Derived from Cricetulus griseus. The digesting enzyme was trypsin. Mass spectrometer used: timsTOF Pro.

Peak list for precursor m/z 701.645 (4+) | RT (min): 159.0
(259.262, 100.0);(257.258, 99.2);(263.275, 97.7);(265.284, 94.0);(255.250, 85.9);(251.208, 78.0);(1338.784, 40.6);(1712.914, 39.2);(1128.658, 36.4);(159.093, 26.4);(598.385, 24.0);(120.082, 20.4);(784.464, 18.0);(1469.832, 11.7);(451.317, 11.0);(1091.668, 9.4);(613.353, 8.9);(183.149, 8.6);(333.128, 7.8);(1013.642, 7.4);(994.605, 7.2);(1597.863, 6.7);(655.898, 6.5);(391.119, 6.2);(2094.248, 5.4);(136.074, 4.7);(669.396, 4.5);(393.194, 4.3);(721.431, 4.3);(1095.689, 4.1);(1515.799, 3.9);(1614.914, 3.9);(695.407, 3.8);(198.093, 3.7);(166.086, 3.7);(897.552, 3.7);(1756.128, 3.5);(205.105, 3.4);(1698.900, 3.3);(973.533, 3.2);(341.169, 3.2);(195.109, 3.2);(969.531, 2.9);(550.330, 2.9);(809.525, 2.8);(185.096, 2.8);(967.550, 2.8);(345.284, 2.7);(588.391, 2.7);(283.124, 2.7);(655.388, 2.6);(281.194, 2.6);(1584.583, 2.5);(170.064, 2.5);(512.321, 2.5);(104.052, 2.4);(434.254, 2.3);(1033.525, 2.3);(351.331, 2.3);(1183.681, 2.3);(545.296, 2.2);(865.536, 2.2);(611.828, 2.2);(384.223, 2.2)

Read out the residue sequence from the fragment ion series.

Taking the precursor at m/z 701.645 with its charge of 4+, we get a neutral mass of 2802.551 Da.

y series read C-terminus first; origin at water plus a proton (19.018):
y1 451.317: +432.299 = K(+304.21)
y2 598.385: +147.068 = F
y3 784.464: +186.079 = W
y4 897.552: +113.088 = L/I
y5 994.605: +97.053 = P
y6 1091.668: +97.063 = P
MH+ - last y ion: 1711.89 = residues left unassigned

b-ion series, N-terminus onward, starting at 1.007 (a proton):
b1 434.254: +433.247 = E with the terminal +304.21
b3 1013.642: +579.388 = a gap that may be F + K(+304.21) (this step gives no order)
b4 1128.658: +115.016 = D
b6 1338.784: +210.126 = a gap that may be L/I + P (this step gives no order)
b7 1469.832: +131.048 = M
b9 1712.914: +243.082 = a gap that may be D + Q, or E + N, or G + W (this step gives no order)

Partial sequence: [TMTpro]-E[gap 579.388]D[gap 210.126]M[gap 243.082]PPLWFK[TMTpro]. Read L as L or I.

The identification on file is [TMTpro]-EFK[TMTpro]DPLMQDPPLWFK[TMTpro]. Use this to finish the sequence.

579.388: FK[TMTpro], 579.371 by calculation
210.126: PL, 210.137 by calculation
243.082: QD, 243.086 by calculation
The whole peptide comes to 2802.560 Da, against 2802.551 measured.

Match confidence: very high, 99%
Ion assignments:
451.317 y1
598.385 y2
784.464 y3
897.552 y4
994.605 y5
1091.668 y6
434.254 b1
1013.642 b3
1128.658 b4
613.353 b5²⁺
1338.784 b6
1469.832 b7
1597.863 b8
1712.914 b9
384.223 y3-NH3²⁺
695.407 int FK[TMTpro]D
104.052 immonium M
120.082 immonium F
159.093 immonium W